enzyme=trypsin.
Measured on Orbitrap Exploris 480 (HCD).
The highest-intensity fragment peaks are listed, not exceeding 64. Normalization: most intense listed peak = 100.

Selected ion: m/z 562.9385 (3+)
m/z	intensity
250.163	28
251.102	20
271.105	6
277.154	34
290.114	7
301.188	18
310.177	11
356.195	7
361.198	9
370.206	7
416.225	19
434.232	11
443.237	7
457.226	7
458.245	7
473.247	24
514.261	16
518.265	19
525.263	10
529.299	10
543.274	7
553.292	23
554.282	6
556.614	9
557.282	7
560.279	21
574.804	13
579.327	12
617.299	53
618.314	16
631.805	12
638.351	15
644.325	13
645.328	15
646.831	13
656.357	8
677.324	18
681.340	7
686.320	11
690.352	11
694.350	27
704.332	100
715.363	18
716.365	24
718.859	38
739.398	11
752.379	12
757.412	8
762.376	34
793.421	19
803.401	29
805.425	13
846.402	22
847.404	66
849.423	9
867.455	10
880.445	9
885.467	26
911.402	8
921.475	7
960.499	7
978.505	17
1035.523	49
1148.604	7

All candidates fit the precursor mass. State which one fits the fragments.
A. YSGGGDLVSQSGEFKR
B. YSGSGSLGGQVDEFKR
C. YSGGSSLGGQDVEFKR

B fits best.

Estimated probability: 99%
Peak annotations:
* 1035.523 = y9
* 718.859 = y14^2
* 762.376 = y15^2
* 694.350 = y5
* 251.102 = b2
* 518.265 = y9^2
* 793.421 = y6
* 677.324 = y5-NH3
* 978.505 = y8
* 618.314 = y11^2
* 574.804 = y10^2
* 646.831 = y12^2
* 579.327 = y4
* 690.352 = y13^2
* 960.499 = y8-H2O
* 681.340 = y13-H2O^2
* 356.195 = internal-LGGQ
* 1148.604 = y10
* 290.114 = b3-H2O
* 921.475 = y7